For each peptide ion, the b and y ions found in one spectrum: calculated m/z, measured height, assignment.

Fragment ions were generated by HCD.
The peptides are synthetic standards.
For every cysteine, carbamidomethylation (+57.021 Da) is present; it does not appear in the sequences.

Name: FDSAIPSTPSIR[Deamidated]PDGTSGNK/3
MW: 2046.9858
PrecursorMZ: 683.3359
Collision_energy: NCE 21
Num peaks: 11
263.10 3 b2
350.13 1 b3
421.17 7 b4
506.26 5 y5
534.26 16 b5
615.31 1 y12(2+)
709.35 1 y14(2+)
757.88 100 y15(2+)
814.42 6 y16(2+)
849.94 2 y17(2+)
893.45 6 y18(2+)

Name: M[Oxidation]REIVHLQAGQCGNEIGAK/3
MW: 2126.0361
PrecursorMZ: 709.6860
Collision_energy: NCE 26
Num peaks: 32
147.11 6 y1
218.15 3 y2
275.17 18 y3
388.26 10 y4
391.70 31 b6(2+)
448.24 20 b7(2+)
512.27 46 b8(2+)
546.27 1 b4
547.79 31 b9(2+)
552.76 2 y11(2+)
576.30 9 b10(2+)
616.79 6 y12(2+)
640.33 15 b11(2+)
645.34 12 b5
673.33 11 y13(2+)
688.36 100 y7
720.35 5 b12(2+)
741.86 9 y14(2+)
748.86 1 b13(2+)
782.40 16 b6
805.88 4 b14(2+)
848.39 11 y8
870.40 17 b15(2+)
895.48 6 b7
926.94 7 b16(2+)
955.45 4 b17(2+)
976.45 4 y9
990.97 3 b18(2+)
1033.47 21 y10
1104.51 22 y11
1232.57 10 y12
1345.65 4 y13

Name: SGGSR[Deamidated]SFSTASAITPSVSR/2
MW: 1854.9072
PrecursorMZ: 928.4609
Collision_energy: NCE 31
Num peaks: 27
145.06 3 b2
175.12 5 y1
202.08 6 b3
262.15 12 y2
289.11 17 b4
361.22 3 y3
446.20 7 b5
448.25 4 y4
533.23 3 b6
545.30 100 y5
646.35 83 y6
680.30 3 b7
759.44 31 y7
767.33 2 b8
830.47 30 y8
868.38 3 b9
917.51 62 y9
939.42 3 b10
988.54 47 y10
1026.45 2 b11
1089.59 40 y11
1097.49 2 b12
1176.62 74 y12
1210.57 1 b13
1311.62 2 b14
1323.69 36 y13
1410.72 56 y14

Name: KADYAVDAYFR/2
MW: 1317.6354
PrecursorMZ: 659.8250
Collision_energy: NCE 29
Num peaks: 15
175.12 17 y1
200.14 18 b2
315.17 32 b3
478.23 7 b4
485.25 6 y3
549.27 12 b5
556.29 47 y4
648.34 14 b6
671.31 43 y5
763.36 19 b7
770.38 46 y6
841.42 68 y7
1004.48 69 y8
1119.51 85 y9
1190.55 100 y10

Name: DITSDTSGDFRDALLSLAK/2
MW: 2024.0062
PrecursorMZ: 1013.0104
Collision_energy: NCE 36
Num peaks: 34
147.11 67 y1
218.15 100 y2
229.12 82 b2
330.17 33 b3
331.23 32 y3
417.20 4 b4
418.27 65 y4
531.35 23 y5
532.22 3 b5
567.34 16 y10(2+)
633.27 9 b6
644.43 8 y6
655.78 3 b12(2+)
691.30 14 b13(2+)
696.88 3 y13(2+)
715.47 10 y7
747.40 25 y14(2+)
848.43 12 y16(2+)
898.95 16 y17(2+)
955.50 5 y18(2+)
986.60 3 y9
1133.67 49 y10
1195.52 5 b11
1305.72 17 y12
1310.55 17 b12
1381.59 20 b13
1392.75 19 y13
1493.80 17 y14
1494.67 30 b14
1607.75 11 b15
1608.82 16 y15
1694.79 11 b16
1695.85 16 y16
1796.90 3 y17